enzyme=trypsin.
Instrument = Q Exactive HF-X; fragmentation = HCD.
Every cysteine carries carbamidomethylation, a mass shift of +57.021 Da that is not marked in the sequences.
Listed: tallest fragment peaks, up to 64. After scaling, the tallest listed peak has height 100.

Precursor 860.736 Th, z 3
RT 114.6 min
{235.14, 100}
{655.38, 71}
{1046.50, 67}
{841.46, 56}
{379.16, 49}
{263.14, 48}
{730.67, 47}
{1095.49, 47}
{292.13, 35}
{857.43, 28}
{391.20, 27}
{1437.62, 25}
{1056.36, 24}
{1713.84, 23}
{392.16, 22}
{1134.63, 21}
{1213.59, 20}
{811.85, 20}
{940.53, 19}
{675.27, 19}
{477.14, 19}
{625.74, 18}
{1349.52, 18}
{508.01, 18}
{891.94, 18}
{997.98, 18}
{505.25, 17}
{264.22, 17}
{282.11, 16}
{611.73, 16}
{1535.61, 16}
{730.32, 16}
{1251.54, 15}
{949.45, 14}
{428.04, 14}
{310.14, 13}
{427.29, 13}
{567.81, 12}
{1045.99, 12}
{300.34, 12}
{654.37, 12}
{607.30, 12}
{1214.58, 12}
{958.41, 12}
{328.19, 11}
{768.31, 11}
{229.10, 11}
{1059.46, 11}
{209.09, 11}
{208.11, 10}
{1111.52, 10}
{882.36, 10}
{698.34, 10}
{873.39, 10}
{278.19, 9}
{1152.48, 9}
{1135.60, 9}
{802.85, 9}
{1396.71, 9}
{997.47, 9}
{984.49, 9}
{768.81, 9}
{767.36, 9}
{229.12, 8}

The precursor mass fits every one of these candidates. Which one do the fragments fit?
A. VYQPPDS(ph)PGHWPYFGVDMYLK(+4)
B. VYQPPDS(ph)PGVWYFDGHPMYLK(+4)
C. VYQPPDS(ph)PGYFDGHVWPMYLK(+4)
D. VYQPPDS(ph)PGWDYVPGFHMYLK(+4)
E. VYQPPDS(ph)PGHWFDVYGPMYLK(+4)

It's C: VYQPPDS(ph)PGYFDGHVWPMYLK(+4). Per candidate, the matched b and y ions number 7 for A, 9 for B, 14 for C, 7 for D and 9 for E.

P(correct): 90%
Ion assignments: 229.10 = PM internal, 235.14 = a2+, 263.14 = b2+, 264.22 = y2+, 292.13 = YQ internal, 310.14 = PPD internal, 328.19 = y5++, 391.20 = b3+, 427.29 = y3+, 477.14 = PPDS(ph) internal, 505.25 = PMYL internal, 567.81 = y9++, 655.38 = y5+, 730.67 = y18+++, 841.46 = y6+, 857.43 = y14++, 891.94 = y15-H3PO4++, 940.53 = y7+, 949.45 = y16-H3PO4++, 997.98 = y17-H3PO4++, 1046.50 = y18-H3PO4++, 1095.49 = y18++, 1134.63 = y9+, 1396.71 = y11+, 1713.84 = y14+